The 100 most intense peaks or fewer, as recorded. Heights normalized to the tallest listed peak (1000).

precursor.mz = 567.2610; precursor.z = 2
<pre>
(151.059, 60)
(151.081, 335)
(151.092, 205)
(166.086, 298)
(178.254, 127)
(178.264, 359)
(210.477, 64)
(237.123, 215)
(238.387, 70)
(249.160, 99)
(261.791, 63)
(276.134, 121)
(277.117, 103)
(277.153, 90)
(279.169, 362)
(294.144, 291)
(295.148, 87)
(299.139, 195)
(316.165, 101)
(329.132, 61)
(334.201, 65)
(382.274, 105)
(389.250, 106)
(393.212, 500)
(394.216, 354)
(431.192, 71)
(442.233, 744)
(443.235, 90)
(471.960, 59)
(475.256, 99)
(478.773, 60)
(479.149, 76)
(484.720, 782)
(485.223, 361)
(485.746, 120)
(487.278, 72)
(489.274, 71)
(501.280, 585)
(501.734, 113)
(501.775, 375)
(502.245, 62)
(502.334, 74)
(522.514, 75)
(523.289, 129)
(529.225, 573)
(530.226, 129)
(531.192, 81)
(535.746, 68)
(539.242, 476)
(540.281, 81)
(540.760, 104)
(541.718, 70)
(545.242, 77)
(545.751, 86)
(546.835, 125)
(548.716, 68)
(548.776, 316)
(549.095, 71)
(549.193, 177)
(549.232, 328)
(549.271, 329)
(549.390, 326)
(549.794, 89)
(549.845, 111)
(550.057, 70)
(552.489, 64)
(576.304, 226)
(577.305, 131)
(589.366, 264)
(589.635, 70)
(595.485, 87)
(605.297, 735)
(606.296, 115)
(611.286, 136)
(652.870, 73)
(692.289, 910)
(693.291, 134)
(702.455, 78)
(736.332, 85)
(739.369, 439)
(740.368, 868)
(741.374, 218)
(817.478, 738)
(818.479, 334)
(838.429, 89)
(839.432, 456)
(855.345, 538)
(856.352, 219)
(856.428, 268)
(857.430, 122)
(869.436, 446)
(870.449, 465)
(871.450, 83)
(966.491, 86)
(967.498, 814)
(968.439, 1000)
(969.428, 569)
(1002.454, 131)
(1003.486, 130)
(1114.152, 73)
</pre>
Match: SQPSEYYLF (0.95)
PTMs: none
Molecular formula: C54H72N10O17
Monoisotopic mass: 1132.5077 Da
Error: -0.2 ppm
Protein match: AP-4 complex accessory subunit RUSC2 (RUSC2, Q8N2Y8)
Position in protein: 440-448
Species: Homo sapiens
Measured neutral mass: 1132.507 Da
Stretches of unproven order: S1-E5
Assignments: 166.086 = y1 | 279.169 = y2 | 442.233 = y3 | 443.235 = y3 M+1 | 529.225 = b5 | 530.226 = b5 M+1 | 605.297 = y4 | 606.296 = y4 M+1 | 692.289 = b6 | 693.291 = b6 M+1 | 855.345 = b7 | 856.352 = b7 M+1 | 968.439 = b8
Probable co-eluting peptide: IYPTTYVQF, 2+, precursor 566.29. Ions: 277.153 = b2 | 294.144 = y2 | 393.212 = y3 | 475.256 = b4 | 576.304 = b5 | 739.369 = b6 | 838.429 = b7 | 966.491 = b8

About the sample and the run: The analysed material came from Homo sapiens. Experimental condition: material: brain tumor tissue; clinical group: medulloblastoma; extract: HLA class I immunoprecipitation (W6/32). Digestion: none; peptides measured without protease treatment. The measurements used Orbitrap Fusion Lumos as the mass spectrometer and CID for fragmentation.